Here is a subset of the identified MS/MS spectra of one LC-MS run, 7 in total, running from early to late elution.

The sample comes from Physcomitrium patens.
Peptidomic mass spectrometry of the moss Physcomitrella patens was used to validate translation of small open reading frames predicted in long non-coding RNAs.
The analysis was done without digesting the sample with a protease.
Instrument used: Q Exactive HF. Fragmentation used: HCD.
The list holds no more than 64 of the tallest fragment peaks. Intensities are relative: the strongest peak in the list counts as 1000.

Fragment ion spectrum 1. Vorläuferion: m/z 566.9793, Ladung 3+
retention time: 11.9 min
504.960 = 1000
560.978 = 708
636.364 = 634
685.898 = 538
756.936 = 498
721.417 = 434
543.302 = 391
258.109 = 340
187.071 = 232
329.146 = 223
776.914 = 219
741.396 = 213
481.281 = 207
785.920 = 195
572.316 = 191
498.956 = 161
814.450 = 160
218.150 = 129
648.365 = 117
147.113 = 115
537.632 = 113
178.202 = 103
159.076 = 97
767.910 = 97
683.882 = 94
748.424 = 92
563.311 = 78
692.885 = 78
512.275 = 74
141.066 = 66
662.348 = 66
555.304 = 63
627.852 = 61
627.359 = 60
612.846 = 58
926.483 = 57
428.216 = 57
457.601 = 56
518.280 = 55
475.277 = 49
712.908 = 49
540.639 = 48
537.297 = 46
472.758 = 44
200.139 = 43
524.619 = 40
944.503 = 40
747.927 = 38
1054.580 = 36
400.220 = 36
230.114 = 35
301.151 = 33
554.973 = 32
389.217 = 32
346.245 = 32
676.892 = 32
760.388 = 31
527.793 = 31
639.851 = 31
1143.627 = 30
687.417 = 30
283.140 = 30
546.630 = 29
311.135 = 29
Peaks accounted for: y1 147.11, a2 159.08, b2 187.07, y2-18 200.14, y2 218.15, a3 230.11, b3 258.11, a4 301.15, b4-18 311.14, b4 329.15, y3 346.25, a5 400.22, b5 428.22, y13(3+) 481.28, y14(3+) 504.96, y15(3+) 543.30, parent-18(3+) 560.98, y10-18(2+) 563.31, y10(2+) 572.32, y11-18(2+) 627.36, y11-17(2+) 627.85, y11(2+) 636.36, y12-18(2+) 676.89, y12(2+) 685.90, y6 687.42, y13-17(2+) 712.91, y13(2+) 721.42, b8 741.40, y14-18(2+) 747.93, y14-17(2+) 748.42, y14(2+) 756.94, b15-18(2+) 767.91, b15(2+) 776.91, y15(2+) 814.45, y10 1143.63
Peptide call: ADAAVKNARDNLNKAK [high, 99%]
Intensity explained: 79%; Species: Physcomitrium patens

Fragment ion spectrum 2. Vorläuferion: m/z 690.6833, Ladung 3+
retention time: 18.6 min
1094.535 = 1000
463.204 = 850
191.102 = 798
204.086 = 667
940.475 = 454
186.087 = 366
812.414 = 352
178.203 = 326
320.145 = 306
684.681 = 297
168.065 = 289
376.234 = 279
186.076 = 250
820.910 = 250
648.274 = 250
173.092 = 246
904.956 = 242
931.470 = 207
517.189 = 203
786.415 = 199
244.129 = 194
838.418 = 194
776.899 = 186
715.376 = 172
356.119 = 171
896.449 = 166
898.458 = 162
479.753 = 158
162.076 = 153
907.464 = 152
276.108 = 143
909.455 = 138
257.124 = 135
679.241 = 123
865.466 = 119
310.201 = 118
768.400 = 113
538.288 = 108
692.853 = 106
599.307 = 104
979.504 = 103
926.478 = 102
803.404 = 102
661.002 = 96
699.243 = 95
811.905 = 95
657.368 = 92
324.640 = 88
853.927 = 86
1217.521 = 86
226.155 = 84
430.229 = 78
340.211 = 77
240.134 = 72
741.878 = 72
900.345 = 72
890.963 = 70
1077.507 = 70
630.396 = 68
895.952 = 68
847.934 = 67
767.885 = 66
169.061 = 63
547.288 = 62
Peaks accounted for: b2-17 169.06, y2-18 173.09, b2 186.09, y2 191.10, int(PK) 226.16, int(PAA) 240.13, y3-18 244.13, b3 257.12, y5 430.23, y10-18(2+) 479.75, int(PKYGT) 547.29, parent-18(3+) 684.68, b14(2+) 741.88, b16-18(2+) 811.91, b16(2+) 820.91, b9 865.47, b18-18(2+) 895.95, b18-17(2+) 896.45, y18-18(2+) 898.46, b18(2+) 904.96, y18(2+) 907.46, b19-18(2+) 931.47, b19(2+) 940.48, b10 979.50, b11-17 1077.51, b11 1094.54
Peptide call: ANAPGQRAVNDPKYGTPAATA [fairly high, 90%]
Intensity explained: 45%; Species: Physcomitrium patens

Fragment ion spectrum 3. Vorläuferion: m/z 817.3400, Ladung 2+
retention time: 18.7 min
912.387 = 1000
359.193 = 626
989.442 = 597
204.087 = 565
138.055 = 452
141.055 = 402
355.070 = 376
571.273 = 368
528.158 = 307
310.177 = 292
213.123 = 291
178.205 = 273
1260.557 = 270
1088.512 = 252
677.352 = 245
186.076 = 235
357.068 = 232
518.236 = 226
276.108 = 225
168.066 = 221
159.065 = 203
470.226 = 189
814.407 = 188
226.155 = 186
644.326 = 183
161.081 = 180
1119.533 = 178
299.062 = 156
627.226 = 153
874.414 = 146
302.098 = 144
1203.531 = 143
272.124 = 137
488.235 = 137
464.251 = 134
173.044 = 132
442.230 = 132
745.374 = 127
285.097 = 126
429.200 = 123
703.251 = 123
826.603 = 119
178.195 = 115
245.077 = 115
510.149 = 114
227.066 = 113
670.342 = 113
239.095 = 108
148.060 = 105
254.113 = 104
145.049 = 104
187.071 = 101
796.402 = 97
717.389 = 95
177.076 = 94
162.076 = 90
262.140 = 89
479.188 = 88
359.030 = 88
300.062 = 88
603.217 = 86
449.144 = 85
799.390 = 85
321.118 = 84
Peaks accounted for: b2-18 227.07, b2 245.08, y2 262.14, int(GDV) 272.12, int(DEG) 302.10, y3 359.19, y8-17(2+) 429.20, y4-18 470.23, y4 488.24, b5-18 528.16, b6-18 627.23, y6 644.33, y7 745.37, y8 874.41, y9 989.44, y10 1088.51, y11 1203.53, y12 1260.56
Peptide call: EDEGDVDETGVEPKD [high, 99%]
Intensity explained: 30%; Species: Physcomitrium patens

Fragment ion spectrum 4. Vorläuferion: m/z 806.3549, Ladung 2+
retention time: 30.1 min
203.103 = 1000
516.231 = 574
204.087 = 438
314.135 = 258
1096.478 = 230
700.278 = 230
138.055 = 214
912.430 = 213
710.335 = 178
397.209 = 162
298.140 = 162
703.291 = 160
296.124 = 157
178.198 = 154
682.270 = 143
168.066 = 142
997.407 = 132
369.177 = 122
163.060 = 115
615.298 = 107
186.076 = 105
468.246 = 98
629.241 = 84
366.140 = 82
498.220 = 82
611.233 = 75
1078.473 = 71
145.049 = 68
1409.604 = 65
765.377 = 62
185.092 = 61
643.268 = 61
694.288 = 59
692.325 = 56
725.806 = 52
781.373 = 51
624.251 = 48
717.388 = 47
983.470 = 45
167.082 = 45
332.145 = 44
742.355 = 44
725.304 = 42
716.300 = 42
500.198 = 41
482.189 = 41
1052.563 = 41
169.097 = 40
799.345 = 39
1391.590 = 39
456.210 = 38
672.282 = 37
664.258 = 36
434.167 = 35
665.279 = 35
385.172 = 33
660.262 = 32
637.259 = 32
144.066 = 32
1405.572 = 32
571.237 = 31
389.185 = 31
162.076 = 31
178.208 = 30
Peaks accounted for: int(PA) 169.10, y2-18 185.09, y2 203.10, int(PAE) 298.14, y3-18 314.14, y3 332.15, int(PAEA) 369.18, int(SPAE) 385.17, int(PAEV) 397.21, b5-18 482.19, y5-18 498.22, b5 500.20, y5 516.23, b6-18 611.23, y6 615.30, b6 629.24, a7 672.28, b7-18 682.27, b7 700.28, y9 912.43, y10 983.47, b10 997.41, b11-18 1078.47, b11 1096.48, b14-18 1391.59, b14 1409.60
Peptide call: EDSPAEAPAEVPSEPS [fairly high, 90%]
Intensity explained: 58%; Species: Physcomitrium patens

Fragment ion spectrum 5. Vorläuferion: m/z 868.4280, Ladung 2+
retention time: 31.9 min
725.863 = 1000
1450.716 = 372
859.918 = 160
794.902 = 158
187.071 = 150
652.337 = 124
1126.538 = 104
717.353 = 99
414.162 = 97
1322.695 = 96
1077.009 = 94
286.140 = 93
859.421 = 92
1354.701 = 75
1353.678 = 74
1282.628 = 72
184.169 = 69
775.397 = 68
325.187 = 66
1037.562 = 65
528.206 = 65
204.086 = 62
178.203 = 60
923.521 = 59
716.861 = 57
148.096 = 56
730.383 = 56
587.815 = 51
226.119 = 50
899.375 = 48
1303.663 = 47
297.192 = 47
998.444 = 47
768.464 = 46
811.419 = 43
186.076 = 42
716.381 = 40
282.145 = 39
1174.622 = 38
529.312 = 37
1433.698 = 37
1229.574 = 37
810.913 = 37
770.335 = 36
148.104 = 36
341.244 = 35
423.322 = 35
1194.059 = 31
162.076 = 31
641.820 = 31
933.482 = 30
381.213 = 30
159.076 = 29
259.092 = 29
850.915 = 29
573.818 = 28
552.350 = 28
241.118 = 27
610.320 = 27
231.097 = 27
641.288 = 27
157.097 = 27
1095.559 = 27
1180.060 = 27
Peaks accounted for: int(GV) 157.10, a2 159.08, b2 187.07, int(PAG) 226.12, y2-18 259.09, b3 286.14, int(VPAG) 325.19, y3 414.16, y4 528.21, int(PAGVKV) 552.35, b7 610.32, y5 641.29, y11(2+) 641.82, y13-18(2+) 716.86, y13-17(2+) 717.35, y13(2+) 725.86, b14(2+) 730.38, y6 770.34, y14(2+) 775.40, b15(2+) 794.90, y15(2+) 810.91, y15(2+) M+1 811.42, parent-18(2+) 859.42, parent-17(2+) 859.92, y7 899.38, y8 998.44, b11 1095.56, y9 1126.54, y11 1282.63, b13 1322.70, y13-17 1433.70, y13 1450.72
Peptide call: DAVPAGVKVEEINHEE [high, 99%]
Intensity explained: 69%; Species: Physcomitrium patens

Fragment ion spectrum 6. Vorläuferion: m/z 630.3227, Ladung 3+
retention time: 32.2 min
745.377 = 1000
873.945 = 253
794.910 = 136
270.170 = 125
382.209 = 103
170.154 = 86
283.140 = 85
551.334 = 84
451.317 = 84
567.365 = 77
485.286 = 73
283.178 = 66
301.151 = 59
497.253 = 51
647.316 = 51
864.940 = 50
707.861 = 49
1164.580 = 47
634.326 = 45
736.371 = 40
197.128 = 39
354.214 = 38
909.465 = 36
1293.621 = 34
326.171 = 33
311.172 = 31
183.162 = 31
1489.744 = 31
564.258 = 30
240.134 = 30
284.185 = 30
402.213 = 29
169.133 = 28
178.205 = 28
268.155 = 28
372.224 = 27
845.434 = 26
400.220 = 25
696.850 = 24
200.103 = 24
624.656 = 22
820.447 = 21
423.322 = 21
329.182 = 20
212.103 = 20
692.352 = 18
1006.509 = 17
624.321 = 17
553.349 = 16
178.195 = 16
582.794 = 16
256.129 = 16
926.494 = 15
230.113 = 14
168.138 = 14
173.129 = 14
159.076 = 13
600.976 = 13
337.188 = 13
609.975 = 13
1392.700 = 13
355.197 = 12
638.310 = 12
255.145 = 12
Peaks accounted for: int(GT) 159.08, int(VP-28) 169.13, int(VP) 197.13, b3 200.10, int(AGT-18) 212.10, int(AGT) 230.11, b4-18 283.14, b4 301.15, int(PVE) 326.17, int(AGTV) 329.18, int(GTVP) 355.20, a5 372.22, b5-18 382.21, b5 400.22, y7-17(2+) 402.21, y5 564.26, y11(2+) 582.79, parent-18(3+) 624.32, parent-18(3+) M+1 624.66, y12-18(2+) 638.31, y12(2+) 647.32, y6 692.35, y13(2+) 696.85, y14-18(2+) 736.37, y14(2+) 745.38, y15(2+) 794.91, y7 820.45, y16(2+) 845.43, y17-18(2+) 864.94, y17(2+) 873.95, y18(2+) 909.47, y9 1006.51, y11 1164.58, y12 1293.62, y13 1392.70, y14 1489.74
Peptide call: AAGTVPVEGTGEKKHGFFG [high, 99%]
Intensity explained: 68%; Species: Physcomitrium patens

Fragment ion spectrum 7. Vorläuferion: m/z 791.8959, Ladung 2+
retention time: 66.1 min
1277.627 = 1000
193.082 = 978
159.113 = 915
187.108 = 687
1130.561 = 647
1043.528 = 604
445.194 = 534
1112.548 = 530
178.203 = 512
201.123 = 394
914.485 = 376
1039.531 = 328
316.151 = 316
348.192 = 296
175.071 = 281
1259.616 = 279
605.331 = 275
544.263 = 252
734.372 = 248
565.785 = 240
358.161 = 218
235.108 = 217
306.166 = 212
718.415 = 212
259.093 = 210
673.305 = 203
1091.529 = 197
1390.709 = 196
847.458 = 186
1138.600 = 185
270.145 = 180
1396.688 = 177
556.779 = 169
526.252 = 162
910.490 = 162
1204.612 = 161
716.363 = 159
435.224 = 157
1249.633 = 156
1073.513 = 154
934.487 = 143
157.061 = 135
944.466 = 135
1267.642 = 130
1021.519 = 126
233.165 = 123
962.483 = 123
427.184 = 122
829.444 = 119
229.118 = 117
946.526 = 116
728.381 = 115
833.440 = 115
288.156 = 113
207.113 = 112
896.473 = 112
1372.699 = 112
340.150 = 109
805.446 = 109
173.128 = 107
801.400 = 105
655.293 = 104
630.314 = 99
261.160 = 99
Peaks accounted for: a2 159.11, int(LS-28) 173.13, y2-18 175.07, b2 187.11, y2 193.08, int(LS) 201.12, int(SF-28) 207.11, int(VE) 229.12, int(FL-28) 233.17, int(SF) 235.11, int(EE) 259.09, int(FL) 261.16, a3 288.16, y3 306.17, b3 316.15, int(VEE-18) 340.15, int(SFL) 348.19, int(VEE) 358.16, b4-18 427.18, y4-18 435.22, b4 445.19, b5-18 526.25, b5 544.26, b10-18(2+) 556.78, b10(2+) 565.79, b11-18(2+) 630.31, b6-18 655.29, b6 673.31, b7 801.40, b8-18 896.47, y8 910.49, b8 914.49, y9-18 1021.52, y9 1039.53, b9 1043.53, b10-18 1112.55, b10 1130.56, y10 1138.60, y11-18 1249.63, b11-18 1259.62, y11 1267.64, b11 1277.63, b12-18 1372.70, b12 1390.71, y12 1396.69
Peptide call: SVEEVEKLESFLSS [high, 99%]
Intensity explained: 79%; Species: Physcomitrium patens